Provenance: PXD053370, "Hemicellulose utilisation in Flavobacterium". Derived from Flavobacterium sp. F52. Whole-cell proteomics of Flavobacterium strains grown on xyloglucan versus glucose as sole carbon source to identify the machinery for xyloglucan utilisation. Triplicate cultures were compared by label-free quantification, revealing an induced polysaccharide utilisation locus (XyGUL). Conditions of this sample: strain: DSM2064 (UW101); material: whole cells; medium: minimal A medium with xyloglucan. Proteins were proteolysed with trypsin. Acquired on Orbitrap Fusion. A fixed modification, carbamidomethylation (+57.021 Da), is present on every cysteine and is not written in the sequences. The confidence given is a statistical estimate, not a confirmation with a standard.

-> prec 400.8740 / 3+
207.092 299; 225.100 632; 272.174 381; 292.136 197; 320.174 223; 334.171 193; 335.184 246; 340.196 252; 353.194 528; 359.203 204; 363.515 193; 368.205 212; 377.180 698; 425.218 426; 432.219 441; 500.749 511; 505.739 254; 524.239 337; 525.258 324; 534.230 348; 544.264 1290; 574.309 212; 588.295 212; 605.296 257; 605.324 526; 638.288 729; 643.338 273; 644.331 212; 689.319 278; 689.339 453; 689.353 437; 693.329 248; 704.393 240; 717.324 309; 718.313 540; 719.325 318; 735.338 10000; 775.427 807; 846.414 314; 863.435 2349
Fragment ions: 735.34 is y6, 863.44 is y7, 544.26 is y9++, 638.29 is y5, 377.18 is y3, 718.31 is y6-NH3, 353.19 is int. SHK, 500.75 is y8++, 432.22 is y7++, 524.24 is y4, 846.41 is y7-NH3, 717.32 is y6-H2O, 340.20 is int. KPN, 320.17 is b3-H2O, 334.17 is y8+++
Putative IDs:
#1 ISHKPNFSDR, 99%
Modifications: none
Intensity explained: 70%
Cleavages seen: 7 of 9
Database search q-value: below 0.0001
Precursor neutral mass: 1199.600 Da